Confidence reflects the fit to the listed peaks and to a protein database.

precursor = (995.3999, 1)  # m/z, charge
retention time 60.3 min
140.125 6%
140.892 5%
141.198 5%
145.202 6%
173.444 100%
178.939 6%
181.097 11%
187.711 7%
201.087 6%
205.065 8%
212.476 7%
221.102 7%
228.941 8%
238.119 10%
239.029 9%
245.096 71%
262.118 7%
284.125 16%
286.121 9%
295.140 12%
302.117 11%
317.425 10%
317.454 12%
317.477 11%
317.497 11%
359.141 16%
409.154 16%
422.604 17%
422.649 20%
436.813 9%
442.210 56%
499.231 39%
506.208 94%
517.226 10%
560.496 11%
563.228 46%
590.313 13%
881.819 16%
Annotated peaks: 201.09: b2 | 262.12: y2 | 286.12: internal MGP | 302.12: internal GPM(+15.99) | 359.14: internal GPM(+15.99)G | 409.15: y3 | 442.21: y4-CH4SO | 499.23: y5-CH4SO | 506.21: y4 | 563.23: y5
Likeliest peptide: AETMGPM(+15.99)GW 99%
Modified residues: oxidation on M7
Elemental formula: C42H62N10O14S2
Error: +3.8 ppm
Share of listed intensity explained: 41%
Backbone bonds with an ion: 5 of 8
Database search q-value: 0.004

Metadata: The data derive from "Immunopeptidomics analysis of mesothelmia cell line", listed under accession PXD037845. Source organism: Homo sapiens. No protease step here; the peptides were measured undigested. Acquisition instrument: Orbitrap Fusion.